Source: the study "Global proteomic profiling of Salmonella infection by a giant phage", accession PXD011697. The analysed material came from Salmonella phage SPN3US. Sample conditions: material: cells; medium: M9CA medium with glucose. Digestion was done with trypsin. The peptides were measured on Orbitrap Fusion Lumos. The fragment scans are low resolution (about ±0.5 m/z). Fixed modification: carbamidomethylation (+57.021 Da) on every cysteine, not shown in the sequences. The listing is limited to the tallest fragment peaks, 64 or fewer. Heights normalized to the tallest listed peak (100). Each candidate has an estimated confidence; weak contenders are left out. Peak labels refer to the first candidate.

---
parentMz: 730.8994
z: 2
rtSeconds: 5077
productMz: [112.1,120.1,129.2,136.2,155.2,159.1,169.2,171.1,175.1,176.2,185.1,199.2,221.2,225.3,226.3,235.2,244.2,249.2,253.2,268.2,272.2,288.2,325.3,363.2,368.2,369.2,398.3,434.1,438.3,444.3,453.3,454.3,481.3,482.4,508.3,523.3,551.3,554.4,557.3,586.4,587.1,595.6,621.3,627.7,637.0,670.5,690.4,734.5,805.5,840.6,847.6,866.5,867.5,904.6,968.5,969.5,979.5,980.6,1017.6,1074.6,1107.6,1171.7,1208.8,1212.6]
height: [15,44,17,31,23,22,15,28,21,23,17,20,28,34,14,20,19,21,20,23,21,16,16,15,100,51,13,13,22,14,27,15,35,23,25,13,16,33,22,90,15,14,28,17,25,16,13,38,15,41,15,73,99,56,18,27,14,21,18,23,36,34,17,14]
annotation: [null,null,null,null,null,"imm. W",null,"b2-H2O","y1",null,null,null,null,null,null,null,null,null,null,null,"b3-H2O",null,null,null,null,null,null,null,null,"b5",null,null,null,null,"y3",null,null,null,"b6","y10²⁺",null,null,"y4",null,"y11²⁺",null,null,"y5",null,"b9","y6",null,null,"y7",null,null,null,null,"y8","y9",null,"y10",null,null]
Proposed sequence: TSTPGLGLLLWM[+15.9949]R (near certain)
PTMs: oxidation on M12
Formula: C66H109N17O18S
Error: -1.0 ppm
Share of listed intensity explained: 30%
Bond coverage: 10 of 12
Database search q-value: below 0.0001
Precursor neutral mass: 1459.784 Da